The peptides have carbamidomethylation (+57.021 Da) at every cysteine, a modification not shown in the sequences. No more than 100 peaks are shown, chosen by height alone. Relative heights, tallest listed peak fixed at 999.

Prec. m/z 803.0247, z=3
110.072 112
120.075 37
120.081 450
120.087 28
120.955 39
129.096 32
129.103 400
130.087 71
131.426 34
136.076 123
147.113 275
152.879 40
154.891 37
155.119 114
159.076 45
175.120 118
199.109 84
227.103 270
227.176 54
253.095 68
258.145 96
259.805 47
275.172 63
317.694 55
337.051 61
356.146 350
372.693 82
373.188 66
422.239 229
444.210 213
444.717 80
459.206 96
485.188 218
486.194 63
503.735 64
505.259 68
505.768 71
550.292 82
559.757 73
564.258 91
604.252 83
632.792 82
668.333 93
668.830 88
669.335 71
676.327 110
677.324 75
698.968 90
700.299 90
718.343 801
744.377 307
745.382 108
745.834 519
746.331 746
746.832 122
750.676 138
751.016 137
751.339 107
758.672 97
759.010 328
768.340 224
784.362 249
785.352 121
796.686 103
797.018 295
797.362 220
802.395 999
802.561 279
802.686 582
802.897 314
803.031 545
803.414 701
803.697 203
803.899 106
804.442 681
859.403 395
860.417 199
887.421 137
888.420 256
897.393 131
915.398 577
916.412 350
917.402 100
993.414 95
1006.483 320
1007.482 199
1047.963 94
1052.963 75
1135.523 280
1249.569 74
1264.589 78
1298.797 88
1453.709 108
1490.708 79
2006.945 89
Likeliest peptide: (ac)-DRHDFGFPEEEFDGHQFQK
Match confidence: 0.90
Modified residues: acetylation on the N-terminus
Chemical formula: C108H143N29O35
Mass error: +9.2 ppm
Explained intensity: 37%
Backbone bonds with an ion: 11 of 18
Source protein: Interferon alpha-4 (IFNA4, P05014)
Neutral mass: 2406.052 Da
Fragment annotation:
y1 147.113
y2 275.172
y3 422.239
y4 550.292
y6 744.377
y6++ 372.693
y7 859.403
y8 1006.483
y8++ 503.735
y9 1135.523
y10 1264.589
y10++ 632.792
y12++ 745.834
y18+++ 750.676
b7 917.402
b7++ 459.206
b16++ 993.414
y1-H2O 129.103
y1-NH3 130.087
y2-NH3 258.145
y9-NH3++ 559.757
precursor-H2O+++ 797.018
internal PEE 356.146
internal PEEE 485.188
Imm-H 110.072
Imm-F 120.081
internal PEEE M+1 486.194
y6 M+1 745.382
y12++ M+1 746.331
y12++ M+2 746.832
y18+++ M+1 751.016
y8 M+1 1007.482

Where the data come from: The sample was taken from Homo sapiens. Digestion was done with trypsin. Fragmentation | HCD.